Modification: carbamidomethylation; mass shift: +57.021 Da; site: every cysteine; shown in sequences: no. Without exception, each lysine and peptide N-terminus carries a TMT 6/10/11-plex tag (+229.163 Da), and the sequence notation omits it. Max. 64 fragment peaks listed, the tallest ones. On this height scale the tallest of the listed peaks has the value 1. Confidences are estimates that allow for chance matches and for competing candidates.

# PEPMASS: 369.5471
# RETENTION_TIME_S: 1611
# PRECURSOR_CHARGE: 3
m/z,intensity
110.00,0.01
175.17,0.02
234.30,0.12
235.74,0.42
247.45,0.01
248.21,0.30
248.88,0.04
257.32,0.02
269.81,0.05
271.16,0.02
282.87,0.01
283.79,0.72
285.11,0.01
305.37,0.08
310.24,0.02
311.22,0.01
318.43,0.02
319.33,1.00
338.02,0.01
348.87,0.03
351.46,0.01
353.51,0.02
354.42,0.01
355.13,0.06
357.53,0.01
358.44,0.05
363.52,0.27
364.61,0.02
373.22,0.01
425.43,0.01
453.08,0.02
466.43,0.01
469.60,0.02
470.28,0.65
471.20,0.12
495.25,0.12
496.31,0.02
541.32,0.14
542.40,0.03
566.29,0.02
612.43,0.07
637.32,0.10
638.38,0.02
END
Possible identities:
* AGHAAPPTR (near certain, 99%)
Calculated monoisotopic mass: 1105.6195 Da; Error: -0.1 ppm; Intensity explained: 86%; Backbone bonds with an ion: 4 of 8
Identified fragments:
235.74	y4++
248.21	b3++
269.81	y8+++
271.16	y5++
283.79	b4++
319.33	b5++
355.13	y3-H2O
363.52	p-H2O+++
470.28	y4
471.20	y4 iso1
495.25	b3
496.31	b3 iso1
541.32	y5
542.40	y5 iso1
612.43	y6
637.32	b5
638.38	b5 iso1

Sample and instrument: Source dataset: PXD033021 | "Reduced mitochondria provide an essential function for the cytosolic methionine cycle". Sampled organism(s): Paratrimastix pyriformis. Recorded for this sample: material: cells; tmt channels: differential centrifugation subcellular fractions (LOPIT). The digestion used trypsin. The fragmentation method was CID, and the measurements were made on Orbitrap Fusion. Fragment m/z values are accurate only to about 0.5.